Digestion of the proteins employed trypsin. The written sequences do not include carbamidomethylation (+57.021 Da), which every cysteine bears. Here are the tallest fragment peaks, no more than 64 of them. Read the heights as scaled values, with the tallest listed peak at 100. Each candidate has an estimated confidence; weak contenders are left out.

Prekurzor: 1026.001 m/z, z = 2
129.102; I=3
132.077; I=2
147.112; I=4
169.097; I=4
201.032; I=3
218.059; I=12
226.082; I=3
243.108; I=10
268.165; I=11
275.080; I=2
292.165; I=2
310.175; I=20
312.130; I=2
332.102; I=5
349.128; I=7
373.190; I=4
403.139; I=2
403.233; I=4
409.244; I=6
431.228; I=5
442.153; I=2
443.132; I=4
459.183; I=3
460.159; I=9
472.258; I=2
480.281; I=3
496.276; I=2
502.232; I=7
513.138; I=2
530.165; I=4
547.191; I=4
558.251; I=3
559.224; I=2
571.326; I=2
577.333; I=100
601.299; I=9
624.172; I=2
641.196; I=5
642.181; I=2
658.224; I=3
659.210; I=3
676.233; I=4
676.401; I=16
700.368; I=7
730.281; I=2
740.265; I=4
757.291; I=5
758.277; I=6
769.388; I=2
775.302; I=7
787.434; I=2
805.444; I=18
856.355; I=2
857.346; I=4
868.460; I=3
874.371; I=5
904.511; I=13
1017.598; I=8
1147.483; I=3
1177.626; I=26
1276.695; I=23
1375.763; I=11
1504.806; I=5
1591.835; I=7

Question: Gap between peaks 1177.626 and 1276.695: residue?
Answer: Between the peaks lies a gap of 99.069, matching valine (V), for which the residue mass is 99.068.

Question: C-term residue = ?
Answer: Residue: lysine (K).

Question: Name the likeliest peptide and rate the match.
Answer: GCNQSEVVCLVEVPAVYK (prob. 0.99)

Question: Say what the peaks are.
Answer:
* 129.102 = y1-H2O
* 147.112 = y1
* 169.097 = int(PA)
* 218.059 = b2
* 243.108 = int(NQ)
* 268.165 = int(VPA)
* 275.080 = int(CN)
* 292.165 = y2-H2O
* 310.175 = y2
* 332.102 = b3
* 373.190 = int(VCL)
* 403.139 = int(CNQ)
* 409.244 = y3
* 431.228 = int(PAVY)
* 442.153 = b4-H2O
* 443.132 = b4-NH3
* 459.183 = int(NQSE)
* 460.159 = b4
* 472.258 = int(VVCL)
* 480.281 = y4
* 502.232 = int(CLVE)
* 530.165 = b5-NH3
* 547.191 = b5
* 577.333 = y5
* 658.224 = b6-H2O
* 659.210 = b6-NH3
* 676.233 = b6
* 676.401 = y6
* 757.291 = b7-H2O
* 758.277 = b7-NH3
* 775.302 = b7
* 787.434 = y7-H2O
* 805.444 = y7
* 856.355 = b8-H2O
* 857.346 = b8-NH3
* 874.371 = b8
* 904.511 = y8
* 1017.598 = y9
* 1147.483 = b10
* 1177.626 = y10
* 1276.695 = y11
* 1375.763 = y12
* 1504.806 = y13
* 1591.835 = y14

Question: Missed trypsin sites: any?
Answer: Zero missed sites.